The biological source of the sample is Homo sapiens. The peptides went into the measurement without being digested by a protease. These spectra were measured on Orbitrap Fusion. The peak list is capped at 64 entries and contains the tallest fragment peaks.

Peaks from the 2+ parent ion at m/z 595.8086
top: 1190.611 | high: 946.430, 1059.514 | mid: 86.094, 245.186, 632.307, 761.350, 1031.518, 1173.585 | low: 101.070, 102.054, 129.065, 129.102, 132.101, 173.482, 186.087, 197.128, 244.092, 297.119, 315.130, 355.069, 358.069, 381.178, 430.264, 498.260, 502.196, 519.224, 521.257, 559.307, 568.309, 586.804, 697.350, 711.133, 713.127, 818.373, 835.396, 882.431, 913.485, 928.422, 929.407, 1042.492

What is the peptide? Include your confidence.
KM(+15.99)DQLEGQLL (firm)

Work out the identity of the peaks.
parent at 1190.611, b8 at 946.430, b9 at 1059.514, b6 at 761.350, y2 at 245.186, b5 at 632.307, a9 at 1031.518, b8-CH4SO at 882.431, b9-NH3 at 1042.492, internal-GQ at 186.087, parent-H2O++ at 586.804, b4 at 519.224, b7 at 818.373, b8-NH3 at 929.407, y1 at 132.101, y4 at 430.264, b8-H2O at 928.422, b9-H2O++ at 521.257, b4-NH3 at 502.196, immonium Q at 101.070, b5-CH4SO at 568.309, immonium E at 102.054, y5 at 559.307, internal-EGQ-H2O at 297.119, internal-DQ at 244.092, b6-CH4SO at 697.350, b6++ at 381.178, internal-EGQ at 315.130

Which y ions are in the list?
y1, y2, y4 and y5.

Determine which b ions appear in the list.
b4, b5, b6, b7, b8 and b9.

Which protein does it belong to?
Neuronal pentraxin receptor (NPTXR, O95502), residues 234 to 243.

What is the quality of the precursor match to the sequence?
A theoretical m/z of 595.8079 puts the error at +1.2 ppm.